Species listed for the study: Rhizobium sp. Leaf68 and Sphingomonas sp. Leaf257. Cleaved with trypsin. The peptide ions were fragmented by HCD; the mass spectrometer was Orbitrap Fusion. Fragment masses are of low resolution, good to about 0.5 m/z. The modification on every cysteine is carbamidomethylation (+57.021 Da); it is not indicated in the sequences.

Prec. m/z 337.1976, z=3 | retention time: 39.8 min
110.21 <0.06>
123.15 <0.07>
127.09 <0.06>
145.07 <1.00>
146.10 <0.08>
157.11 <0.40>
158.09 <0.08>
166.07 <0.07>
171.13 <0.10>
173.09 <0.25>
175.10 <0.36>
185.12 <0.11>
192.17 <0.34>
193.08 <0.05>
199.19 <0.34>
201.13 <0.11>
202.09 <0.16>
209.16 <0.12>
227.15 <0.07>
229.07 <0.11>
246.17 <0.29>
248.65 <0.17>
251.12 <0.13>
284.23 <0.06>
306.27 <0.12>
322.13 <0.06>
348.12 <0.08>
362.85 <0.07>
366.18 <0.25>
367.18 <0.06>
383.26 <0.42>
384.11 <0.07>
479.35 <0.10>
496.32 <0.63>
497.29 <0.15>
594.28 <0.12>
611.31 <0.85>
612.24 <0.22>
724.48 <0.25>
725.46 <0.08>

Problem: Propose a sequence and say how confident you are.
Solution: TAIIDIHAR
Confidence in the match: confident, 99%

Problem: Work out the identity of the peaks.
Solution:
* 145.07 = a2
* 611.31 = y5
* 496.32 = y4
* 383.26 = y3
* 157.11 = y1-H2O
* 175.10 = y1
* 192.17 = y3 2+
* 246.17 = y2
* 724.48 = y6
* 173.09 = b2
* 366.18 = y3-NH3
* 612.24 = y5 iso1
* 248.65 = y4 2+ or b5-H2O 2+
* 497.29 = y4 iso1
* 594.28 = y5-NH3
* 306.27 = y5 2+
* 229.07 = y2-NH3
* 725.46 = y6 iso1
* 384.11 = y3 iso1
* 362.85 = y6 2+
* 110.21 = imm. H
* 367.18 = y3-NH3 iso1

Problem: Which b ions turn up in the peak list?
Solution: b2.

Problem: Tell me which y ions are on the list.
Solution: y1, y2, y3, y4, y5 and y6.